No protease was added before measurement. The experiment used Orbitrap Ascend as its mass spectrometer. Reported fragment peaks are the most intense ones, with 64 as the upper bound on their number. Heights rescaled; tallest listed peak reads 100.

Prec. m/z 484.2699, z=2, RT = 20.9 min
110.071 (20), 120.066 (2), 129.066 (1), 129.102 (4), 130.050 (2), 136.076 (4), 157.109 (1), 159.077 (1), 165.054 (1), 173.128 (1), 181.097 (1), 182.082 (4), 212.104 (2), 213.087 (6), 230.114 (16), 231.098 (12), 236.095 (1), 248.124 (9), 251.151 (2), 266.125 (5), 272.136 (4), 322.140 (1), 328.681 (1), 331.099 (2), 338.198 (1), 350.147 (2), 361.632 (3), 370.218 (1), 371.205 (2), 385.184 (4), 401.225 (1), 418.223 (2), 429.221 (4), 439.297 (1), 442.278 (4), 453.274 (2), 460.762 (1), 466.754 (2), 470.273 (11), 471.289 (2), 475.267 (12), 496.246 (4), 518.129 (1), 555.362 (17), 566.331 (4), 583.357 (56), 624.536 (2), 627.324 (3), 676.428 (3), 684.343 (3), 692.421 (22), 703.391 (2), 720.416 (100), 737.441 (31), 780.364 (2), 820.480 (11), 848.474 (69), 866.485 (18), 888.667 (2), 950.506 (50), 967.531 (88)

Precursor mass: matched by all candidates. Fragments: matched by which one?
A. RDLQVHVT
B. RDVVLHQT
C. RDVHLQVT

B

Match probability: 0.99
Explained peaks: 110.07 imm. H, 120.07 y1, 230.11 y2-H2O, 231.10 y2-NH3, 248.12 y2, 251.15 internal-LH, 266.13 internal-HQ, 272.14 b2, 371.21 b3, 385.18 y3, 442.28 a4, 470.27 b4, 475.27 p-H2O++, 555.36 a5, 566.33 b5-NH3, 583.36 b5, 692.42 a6, 703.39 b6-NH3, 720.42 b6, 820.48 a7, 848.47 b7, 967.53 p